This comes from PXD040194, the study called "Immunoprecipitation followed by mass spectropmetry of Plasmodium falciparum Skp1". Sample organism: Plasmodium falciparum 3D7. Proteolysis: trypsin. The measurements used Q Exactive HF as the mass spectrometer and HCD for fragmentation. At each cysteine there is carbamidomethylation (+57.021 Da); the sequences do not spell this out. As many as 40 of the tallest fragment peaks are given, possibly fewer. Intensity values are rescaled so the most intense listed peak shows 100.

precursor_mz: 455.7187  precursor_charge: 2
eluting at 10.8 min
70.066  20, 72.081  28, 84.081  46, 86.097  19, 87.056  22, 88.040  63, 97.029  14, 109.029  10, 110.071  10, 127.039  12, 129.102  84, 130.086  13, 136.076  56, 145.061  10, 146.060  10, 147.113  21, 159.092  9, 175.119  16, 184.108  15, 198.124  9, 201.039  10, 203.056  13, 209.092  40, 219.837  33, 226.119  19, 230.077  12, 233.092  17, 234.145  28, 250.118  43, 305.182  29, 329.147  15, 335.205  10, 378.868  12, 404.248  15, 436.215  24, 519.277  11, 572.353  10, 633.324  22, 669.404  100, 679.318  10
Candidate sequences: {"NYNDVASK": "very strong"}
Modified residues: none
Elemental formula: C38H59N11O15
Precursor error: +4.0 ppm
Explained intensity: 52%
Source protein: Thioredoxin-like mero protein (PF3D7_1104400, Q8IIV8)
Location: 74-81
Order not shown by the fragments: N1-Y2
Fragment ions:
70.066  20 ?, 72.081  28 imm. V, 84.081  46 imm. K-NH3, 86.097  19 ?, 87.056  22 a1+, 88.040  63 imm. D, 97.029  14 ?, 109.029  10 ?, 110.071  10 ?, 127.039  12 ?, 129.102  84 y1-H2O+, 130.086  13 y1-NH3+, 136.076  56 imm. Y, 145.061  10 ?, 146.060  10 ?, 147.113  21 y1+, 159.092  9 ?, 175.119  16 ?, 184.108  15 ?, 198.124  9 ?, 201.039  10 ?, 203.056  13 ?, 209.092  40 ?, 219.837  33 ?, 226.119  19 ?, 230.077  12 ?, 233.092  17 ?, 234.145  28 y2+, 250.118  43 a2+, 305.182  29 y3+, 329.147  15 int NDV, 335.205  10 ?, 378.868  12 ?, 404.248  15 y4+, 436.215  24 ?, 519.277  11 y5+, 572.353  10 ?, 633.324  22 y6+, 669.404  100 ?, 679.318  10 ?